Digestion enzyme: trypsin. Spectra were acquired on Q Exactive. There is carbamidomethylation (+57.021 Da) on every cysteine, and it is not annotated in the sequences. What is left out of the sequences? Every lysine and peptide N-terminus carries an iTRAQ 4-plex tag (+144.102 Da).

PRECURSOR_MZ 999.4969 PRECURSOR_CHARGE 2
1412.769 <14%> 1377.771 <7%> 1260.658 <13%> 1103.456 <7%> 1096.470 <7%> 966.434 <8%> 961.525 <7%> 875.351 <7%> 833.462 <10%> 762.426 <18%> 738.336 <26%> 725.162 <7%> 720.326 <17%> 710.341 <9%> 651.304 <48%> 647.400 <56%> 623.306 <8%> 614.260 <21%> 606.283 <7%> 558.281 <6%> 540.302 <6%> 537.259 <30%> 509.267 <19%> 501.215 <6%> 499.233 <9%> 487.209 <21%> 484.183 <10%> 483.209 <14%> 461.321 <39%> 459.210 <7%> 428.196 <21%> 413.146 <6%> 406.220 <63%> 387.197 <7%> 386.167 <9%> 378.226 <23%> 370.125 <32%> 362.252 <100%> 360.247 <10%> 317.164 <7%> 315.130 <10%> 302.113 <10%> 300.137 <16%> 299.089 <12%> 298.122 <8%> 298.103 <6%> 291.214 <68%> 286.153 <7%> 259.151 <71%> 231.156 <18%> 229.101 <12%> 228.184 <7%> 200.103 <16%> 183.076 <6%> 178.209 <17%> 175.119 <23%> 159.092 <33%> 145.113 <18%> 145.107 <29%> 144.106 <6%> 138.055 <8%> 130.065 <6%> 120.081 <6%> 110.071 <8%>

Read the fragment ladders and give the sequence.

The 2+ precursor at m/z 999.4969 corresponds to a neutral mass of 1996.979 Da.

The y ions, taken from the C-terminus, build up from water plus a proton (19.018):
y1 291.214: +272.196 = K(+144.10)
y2 362.252: +71.038 = A
y3 461.321: +99.069 = V
y4 647.400: +186.079 = W
y5 762.426: +115.026 = D
y6 833.462: +71.036 = A
y7 961.525: +128.063 = Q
y ion 1260.658: +299.133 = unidentified residues
What remains between the final y ion and the whole peptide (MH+)? 737.33 = unidentified residues

The b series is read from the N-terminus and starts from a proton (1.007):
b1 259.151: +258.144 = N with the terminal +144.10
b2 406.220: +147.069 = F
b3 537.259: +131.039 = M
b4 651.304: +114.045 = N
b5 738.336: +87.032 = S
b7 966.434: +228.098 = a gap (could be D + L/I, or E + V, or M + P, or N + N, in either order)

Between the cleavages of b 966.434 and y 961.525, by the precursor mass: 71.03 = A

Putting the steps together: NFMNS{228.098}AQADWVAK. This is not a full sequence.

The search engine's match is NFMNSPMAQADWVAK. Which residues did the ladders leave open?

228.098: PM, 228.093 by calculation
Whole peptide: calculated 1996.974 Da, measured 1996.979.

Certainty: confident
Peak identities: 362.252 y2; 259.151 b1; 291.214 y1; 406.220 b2; 647.400 y4; 651.304 b4; 461.321 y3; 159.092 immonium W; 537.259 b3; 738.336 b5; 378.226 a2; 428.196 internal PMAQ; 614.260 internal PMAQAD; 509.267 a3; 762.426 y5; 231.156 a1; 720.326 b5-H2O; 200.103 internal AQ; 300.137 internal PMA; 1260.658 y10; 229.101 internal PM; 833.462 y6; 315.130 internal QAD; 302.113 internal DW; 710.341 a5; 499.233 internal PMAQA; 386.167 internal AQAD; 966.434 b7; 623.306 a4; 286.153 internal WV; 961.525 y7; 120.081 immonium F